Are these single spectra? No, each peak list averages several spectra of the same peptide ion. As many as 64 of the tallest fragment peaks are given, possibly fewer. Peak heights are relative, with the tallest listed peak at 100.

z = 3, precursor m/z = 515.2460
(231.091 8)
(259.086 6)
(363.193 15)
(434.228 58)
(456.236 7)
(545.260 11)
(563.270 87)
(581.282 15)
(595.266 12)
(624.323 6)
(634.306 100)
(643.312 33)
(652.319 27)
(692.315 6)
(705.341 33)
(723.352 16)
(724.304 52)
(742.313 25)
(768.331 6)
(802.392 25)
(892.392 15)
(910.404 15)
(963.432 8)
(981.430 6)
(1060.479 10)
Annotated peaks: a2 at 231.091, b2 at 259.086, y3 at 363.193, y4 at 434.228, y5-H2O at 545.260, y5 at 563.270, int(PKEEP) at 581.282, b5-H2O at 595.266, y6 at 634.306, y12++ at 643.312, int(PKEEPA) at 652.319, y7 at 705.341, b6-H2O at 724.304, b6 at 742.313, y8 at 802.392, b8-H2O at 892.392, b8 at 910.404, b9-H2O at 963.432, b9 at 981.430, y10 at 1060.479
Possible peptides:
1) EEPKEEPAAEATSR [99%]
Modifications: none
Residues whose order the peaks leave open: P3-K4, T12-R14

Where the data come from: Organism(s): Zea mays. Fragmentation = CID.